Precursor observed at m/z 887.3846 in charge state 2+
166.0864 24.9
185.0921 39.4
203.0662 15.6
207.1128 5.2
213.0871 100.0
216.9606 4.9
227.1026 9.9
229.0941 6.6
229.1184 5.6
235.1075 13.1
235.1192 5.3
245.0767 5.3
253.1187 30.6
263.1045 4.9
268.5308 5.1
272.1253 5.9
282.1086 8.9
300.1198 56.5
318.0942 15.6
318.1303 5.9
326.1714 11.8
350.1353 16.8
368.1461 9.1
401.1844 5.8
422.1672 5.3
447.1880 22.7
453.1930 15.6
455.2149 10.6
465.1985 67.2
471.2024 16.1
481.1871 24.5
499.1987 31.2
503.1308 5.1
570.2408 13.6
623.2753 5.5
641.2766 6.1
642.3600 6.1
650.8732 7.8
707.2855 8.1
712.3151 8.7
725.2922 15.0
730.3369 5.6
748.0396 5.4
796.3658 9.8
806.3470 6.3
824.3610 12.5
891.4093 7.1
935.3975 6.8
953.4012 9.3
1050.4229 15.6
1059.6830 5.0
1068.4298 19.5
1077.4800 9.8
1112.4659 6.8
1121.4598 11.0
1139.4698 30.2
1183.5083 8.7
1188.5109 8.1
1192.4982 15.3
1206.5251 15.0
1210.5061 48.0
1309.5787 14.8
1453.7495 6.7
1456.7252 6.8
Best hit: EMTHPEVEDAAVPDSF (prob. 0.99)
Mods: none; Precursor mass error: -0.9 ppm; Share of listed intensity explained: 79%; Backbone bonds with an ion: 11 of 15; Protein match: Peptidase C1A papain C-terminal domain-containing protein (cpr-9, Q20950); Location: 86-101; Neutral mass: 1772.755 Da; Order taken from the database: E1-H4, P5-E6
Explained peaks: 213.09 [internal PD]; 465.20 [y4]; 300.12 [internal PDS]; 1210.51 [b11]; 185.09 [internal PD-CO]; 499.20 [b4]; 253.12 [y2]; 1139.47 [b10]; 166.09 [y1]; 481.19 [b4-H2O]; 447.19 [y4-H2O]; 1068.43 [b9]; 350.14 [y3-H2O]; 471.20 [a4]; 203.07 [internal DS]; 1050.42 [b9-H2O]; 1192.50 [b11-H2O]; 725.29 [b6]; 1309.58 [b12]; 570.24 [b10 2+]; 235.11 [y2-H2O]; 824.36 [b7]; 326.17 [internal PEV]; 1121.46 [b10-H2O]; 455.21 [internal PEVE]; 227.10 [internal PE]; 796.37 [a7]; 953.40 [b8]; 368.15 [y3]; 282.11 [internal PDS-H2O]; 707.29 [b6-H2O]; 935.40 [b8-H2O]; 806.35 [b7-H2O]; 641.28 [internal PEVEDA]; 229.12 [internal EV]; 235.12 [internal HP]; 245.08 [internal ED]

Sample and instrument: The sample material stems from Caenorhabditis elegans. Sample details: strain: syp-4::ha(ie29); gfp::cosa-1(meIs8); genotype: HA-tagged SYP-4, GFP-tagged COSA-1; material: meiotic nuclei from germline; time: young adult (48 hours after L1); medium: peptone-enriched nematode growth medium with E. coli OP50; treatment: bait: anti-HA antibody (SYP-4::HA); extract: anti-HA immunoprecipitation, in-gel digestion. The protein sample was treated with chymotrypsin for digestion.